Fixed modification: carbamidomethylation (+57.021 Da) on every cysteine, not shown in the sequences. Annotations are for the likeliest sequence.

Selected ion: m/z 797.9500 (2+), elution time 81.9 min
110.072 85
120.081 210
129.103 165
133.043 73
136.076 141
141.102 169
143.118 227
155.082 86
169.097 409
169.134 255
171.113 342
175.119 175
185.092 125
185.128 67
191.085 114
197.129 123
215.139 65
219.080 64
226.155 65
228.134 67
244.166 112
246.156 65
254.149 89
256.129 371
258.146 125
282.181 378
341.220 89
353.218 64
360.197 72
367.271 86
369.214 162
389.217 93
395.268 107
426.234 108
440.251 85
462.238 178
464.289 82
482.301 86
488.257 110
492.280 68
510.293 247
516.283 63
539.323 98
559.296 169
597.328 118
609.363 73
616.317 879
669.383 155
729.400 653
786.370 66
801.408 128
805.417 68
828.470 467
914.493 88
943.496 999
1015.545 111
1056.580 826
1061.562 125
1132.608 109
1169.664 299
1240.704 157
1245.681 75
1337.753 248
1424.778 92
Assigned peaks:
y1: 175.119
y2: 246.156
y3: 360.197
y4: 488.257
y5: 559.296
y6: 616.317
y7: 729.400
y8: 828.470
y9: 943.496
y10: 1056.580
y11: 1169.664
y12: 1240.704
y13: 1337.753
y13^2: 669.383
y14: 1424.778
b2: 171.113
b3: 258.146
b5: 426.234
b6: 539.323
a2: 143.118
PA-28 internal: 141.102
PA internal: 169.097
SP internal: 185.092
AL internal: 185.128
SPA internal: 256.129
PAL internal: 282.181
VLGA internal: 341.220
SPAL internal: 369.214
PALL internal: 395.268
PALLD internal: 510.293
PALLDV internal: 609.363
Potential peptides:
1) AVSPALLDVLGAQNAR: 0.99
Elemental formula: C69H119N21O22
Monoisotopic mass: 1593.8839 Da
Matched intensity: 71%
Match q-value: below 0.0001
Species: Myxococcus xanthus
Precursor neutral mass: 1593.885 Da

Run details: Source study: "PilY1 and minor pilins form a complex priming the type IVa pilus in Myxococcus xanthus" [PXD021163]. Organism of origin: Myxococcus xanthus DK 1622. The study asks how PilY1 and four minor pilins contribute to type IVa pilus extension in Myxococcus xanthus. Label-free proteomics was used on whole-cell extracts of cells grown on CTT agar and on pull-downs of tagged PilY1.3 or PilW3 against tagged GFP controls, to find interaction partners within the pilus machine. Recorded for this sample: strain: DK1622 derivative. The sample was digested using trypsin. Instrument: Q Exactive.